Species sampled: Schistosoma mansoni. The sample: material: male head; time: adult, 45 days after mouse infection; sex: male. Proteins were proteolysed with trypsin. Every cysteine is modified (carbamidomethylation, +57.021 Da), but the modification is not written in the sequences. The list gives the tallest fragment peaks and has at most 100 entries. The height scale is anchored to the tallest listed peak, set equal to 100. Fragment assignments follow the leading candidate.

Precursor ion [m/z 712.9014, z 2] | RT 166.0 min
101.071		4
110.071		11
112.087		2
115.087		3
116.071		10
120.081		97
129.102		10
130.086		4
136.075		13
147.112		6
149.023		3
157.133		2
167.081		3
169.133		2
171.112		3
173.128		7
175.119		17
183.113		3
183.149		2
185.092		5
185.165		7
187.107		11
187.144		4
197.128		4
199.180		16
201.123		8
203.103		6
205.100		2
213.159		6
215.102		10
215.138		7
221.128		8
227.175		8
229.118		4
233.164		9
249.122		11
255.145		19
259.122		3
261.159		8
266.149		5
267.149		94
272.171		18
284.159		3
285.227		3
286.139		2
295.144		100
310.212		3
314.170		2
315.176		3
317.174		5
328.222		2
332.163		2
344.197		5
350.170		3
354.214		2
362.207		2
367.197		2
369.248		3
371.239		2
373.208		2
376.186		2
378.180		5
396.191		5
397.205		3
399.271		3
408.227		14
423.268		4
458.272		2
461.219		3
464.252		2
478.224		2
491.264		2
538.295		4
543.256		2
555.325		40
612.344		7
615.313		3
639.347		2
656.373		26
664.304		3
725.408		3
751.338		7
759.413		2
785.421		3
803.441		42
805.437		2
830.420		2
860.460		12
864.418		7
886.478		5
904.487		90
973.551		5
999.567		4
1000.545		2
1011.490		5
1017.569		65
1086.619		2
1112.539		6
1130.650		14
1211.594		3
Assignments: 175.119 = y1 +R | 272.171 = y2 +P | 371.239 = y3 +V | 458.272 = y4 +S | 555.325 = y5 +P | 656.373 = y6 +T | 803.441 = y7 +F | 904.487 = y8 +T | 1017.569 = y9 +I | 1130.650 = y10 +I | 295.144 = b2 +FF | 408.227 = b3 +I | 255.145 = y2-NH3 | 354.214 = y3-NH3 | 538.295 = y5-NH3 | 639.347 = y6-NH3 | 785.421 = y7-H2O | 886.478 = y8-H2O | 999.567 = y9-H2O | 1000.545 = y9-NH3 | 267.149 = a2 | 167.081 = PS-H2O internal | 169.133 = VP-CO internal | 185.092 = PS internal | 187.107 = SV internal | 187.144 = IT-CO internal | 197.128 = VP internal | 199.180 = II-CO internal | 215.138 = IT internal | 221.128 = TF-CO internal | 227.175 = II internal | 233.164 = FI-CO internal | 249.122 = TF internal | 261.159 = FI internal | 266.149 = PSV-H2O internal | 284.159 = PSV internal | 286.139 = TPS internal | 310.212 = IIT-H2O internal | 328.222 = IIT internal | 344.197 = ITF-H2O internal | 350.170 = TFT internal | 362.207 = ITF internal | 112.087 = immonium R-NH3 | 120.081 = immonium F
Putative peptide: FFIITFTPSVPR
Confidence: 99%
PTMs: none; Chemical formula: C71H105N15O16; Monoisotopic mass: 1423.7864 Da; Explained intensity: 76%; Cleavages seen: 10 of 11; Protein match: Small ribosomal subunit protein eS1 (G4M051); Protein positions: 138-149; Organism: Schistosoma mansoni; Observed mass: 1423.788 Da